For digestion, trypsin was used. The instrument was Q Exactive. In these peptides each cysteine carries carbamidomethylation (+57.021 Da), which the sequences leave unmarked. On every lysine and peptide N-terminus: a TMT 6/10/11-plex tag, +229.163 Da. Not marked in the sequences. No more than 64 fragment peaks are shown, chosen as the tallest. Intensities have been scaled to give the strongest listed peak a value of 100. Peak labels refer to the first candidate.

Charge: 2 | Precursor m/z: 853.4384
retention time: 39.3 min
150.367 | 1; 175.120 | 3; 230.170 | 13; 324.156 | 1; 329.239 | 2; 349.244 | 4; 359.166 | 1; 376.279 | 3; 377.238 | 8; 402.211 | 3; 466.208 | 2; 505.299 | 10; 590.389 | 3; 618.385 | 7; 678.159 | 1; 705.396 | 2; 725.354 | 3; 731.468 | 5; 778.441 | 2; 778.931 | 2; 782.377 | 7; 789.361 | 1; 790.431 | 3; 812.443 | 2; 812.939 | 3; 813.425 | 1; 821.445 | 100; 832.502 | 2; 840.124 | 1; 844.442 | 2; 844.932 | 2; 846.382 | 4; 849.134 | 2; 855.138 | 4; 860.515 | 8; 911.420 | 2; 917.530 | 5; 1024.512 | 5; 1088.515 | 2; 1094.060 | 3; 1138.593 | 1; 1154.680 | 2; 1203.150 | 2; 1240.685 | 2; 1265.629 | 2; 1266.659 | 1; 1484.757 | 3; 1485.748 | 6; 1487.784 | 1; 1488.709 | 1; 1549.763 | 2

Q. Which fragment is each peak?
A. 175.120 -> y1; 466.208 -> y4; 789.361 -> y7; 846.382 -> y8; 1088.515 -> y10; 377.238 -> b1; 505.299 -> b2; 618.385 -> b3; 731.468 -> b4; 860.515 -> b5; 917.530 -> b6; 1240.685 -> b9; 402.211 -> y4-CH4SO; 1024.512 -> y10-CH4SO; 349.244 -> a1; 590.389 -> a3; 821.445 -> p-CH4SO 2+; 844.442 -> p-H2O 2+; 844.932 -> p-NH3 2+; 324.156 -> int. PPE; 230.170 -> intact tag

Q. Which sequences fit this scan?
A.
#1 FQILEGPPESM(+15.99)GR (almost certain, 99%)

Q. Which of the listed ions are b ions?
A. b1, b2, b3, b4, b5, b6 and b9.

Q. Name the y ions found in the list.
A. y1, y4, y7, y8 and y10.

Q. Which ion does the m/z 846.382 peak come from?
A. The peak at m/z 846.382 is the ion y8, which here means the last 8 residues (GPPESMGR), charge 1+.